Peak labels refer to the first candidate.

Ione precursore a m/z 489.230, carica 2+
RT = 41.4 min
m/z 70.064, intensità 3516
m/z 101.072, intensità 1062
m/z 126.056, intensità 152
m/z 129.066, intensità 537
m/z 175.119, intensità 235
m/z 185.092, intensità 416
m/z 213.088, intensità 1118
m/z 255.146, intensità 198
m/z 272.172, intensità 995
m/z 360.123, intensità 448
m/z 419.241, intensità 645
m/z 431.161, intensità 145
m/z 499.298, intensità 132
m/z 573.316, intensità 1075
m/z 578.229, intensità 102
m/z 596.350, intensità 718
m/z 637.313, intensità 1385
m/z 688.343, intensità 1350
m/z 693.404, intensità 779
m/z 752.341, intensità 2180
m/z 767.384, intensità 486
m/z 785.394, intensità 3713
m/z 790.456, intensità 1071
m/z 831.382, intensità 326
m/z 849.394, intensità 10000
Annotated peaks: 175.119: y_1, 272.172: y_2, 419.241: y_3, 637.313: y_5, 752.341: y_6, 849.394: y_7, 129.066: b_2, 255.146: y_2-NH3, 573.316: y_5-CH4SO, 688.343: y_6-CH4SO, 785.394: y_7-CH4SO, 831.382: y_7-H2O, 101.072: a_2, 185.092: int. PD-CO, 213.088: int. PD, 360.123: int. PDM(ox), 431.161: int. APDM(ox), 578.229: int. PDM(ox)AF, 70.064: imm. P
Assignment: GAPDM(ox)AFPR
Chance of being right: 0.99
Lower-ranked matches: none found
Molecular formula: C42H64N12O13S | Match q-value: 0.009 | Protein: Cytochrome c oxidase subunit 1 (MT-CO1, P00395) | Taxon: Homo sapiens | Precursor neutral mass: 976.445 Da | Order taken from the database: G1-A2, M5-A6

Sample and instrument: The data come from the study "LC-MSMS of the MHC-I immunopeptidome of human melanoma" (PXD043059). The biological material was derived from Homo sapiens. Protease digestion: not performed. The data come from orbitrap.